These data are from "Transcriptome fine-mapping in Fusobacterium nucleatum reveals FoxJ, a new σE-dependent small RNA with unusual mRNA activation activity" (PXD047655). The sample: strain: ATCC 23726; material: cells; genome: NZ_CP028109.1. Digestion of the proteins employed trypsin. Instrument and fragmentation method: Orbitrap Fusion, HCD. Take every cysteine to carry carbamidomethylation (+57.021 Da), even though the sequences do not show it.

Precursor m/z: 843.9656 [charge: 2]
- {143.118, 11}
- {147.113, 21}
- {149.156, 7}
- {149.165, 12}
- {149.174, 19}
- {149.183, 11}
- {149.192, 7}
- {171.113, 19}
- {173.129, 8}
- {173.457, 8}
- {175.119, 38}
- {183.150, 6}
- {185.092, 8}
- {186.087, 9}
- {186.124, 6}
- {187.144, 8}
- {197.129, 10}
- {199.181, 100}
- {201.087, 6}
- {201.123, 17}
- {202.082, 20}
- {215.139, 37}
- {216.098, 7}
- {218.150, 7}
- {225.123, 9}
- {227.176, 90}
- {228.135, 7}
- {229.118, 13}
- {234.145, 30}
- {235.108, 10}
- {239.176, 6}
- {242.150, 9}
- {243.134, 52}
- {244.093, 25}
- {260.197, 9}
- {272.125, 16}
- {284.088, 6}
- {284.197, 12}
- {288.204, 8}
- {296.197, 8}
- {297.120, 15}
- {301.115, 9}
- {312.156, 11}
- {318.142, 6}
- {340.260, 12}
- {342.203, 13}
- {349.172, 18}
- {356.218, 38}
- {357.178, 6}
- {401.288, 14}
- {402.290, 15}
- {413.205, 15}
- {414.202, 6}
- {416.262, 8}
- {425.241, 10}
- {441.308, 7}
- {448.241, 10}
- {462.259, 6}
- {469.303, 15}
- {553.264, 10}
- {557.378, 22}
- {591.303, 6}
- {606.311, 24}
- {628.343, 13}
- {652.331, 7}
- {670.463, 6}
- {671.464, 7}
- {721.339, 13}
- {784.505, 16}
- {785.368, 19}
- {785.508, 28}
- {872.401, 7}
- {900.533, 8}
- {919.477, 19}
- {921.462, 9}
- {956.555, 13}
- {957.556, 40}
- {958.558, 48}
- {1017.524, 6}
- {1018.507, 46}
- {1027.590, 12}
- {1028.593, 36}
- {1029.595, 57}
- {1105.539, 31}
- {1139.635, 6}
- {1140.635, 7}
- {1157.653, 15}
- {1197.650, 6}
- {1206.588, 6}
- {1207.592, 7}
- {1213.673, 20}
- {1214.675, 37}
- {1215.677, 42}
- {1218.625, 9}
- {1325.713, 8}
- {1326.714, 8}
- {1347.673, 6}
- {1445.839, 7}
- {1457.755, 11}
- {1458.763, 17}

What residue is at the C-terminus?
K, lysine.

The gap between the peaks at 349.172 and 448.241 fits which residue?
The residue matching the gap of 99.069 is valine (V), residue mass 99.068.

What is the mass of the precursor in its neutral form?
Mass (neutral) 1685.917 Da, computed as (m/z − 1.00728) × 2.

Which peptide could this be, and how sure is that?
1. ILLELSPSLDGTVN(+0.98)SK [0.99]

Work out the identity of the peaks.
y1 (147.113) | a2 (199.181) | b2 (227.176) | y2 (234.145) | SPS internal (272.125) | b3 (340.260) | y3 (349.172) | LLE internal (356.218) | PSLD internal (413.205) | a4 (441.308) | y4 (448.241) | b4 (469.303) | y6 (606.311) | y7 (721.339) | y9 (921.462) | y10 (1018.507) | y11 (1105.539) | y12 (1218.625) | y13 (1347.673)

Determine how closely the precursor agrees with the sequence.
From the calculated m/z, 843.9616, an error of +4.7 ppm follows.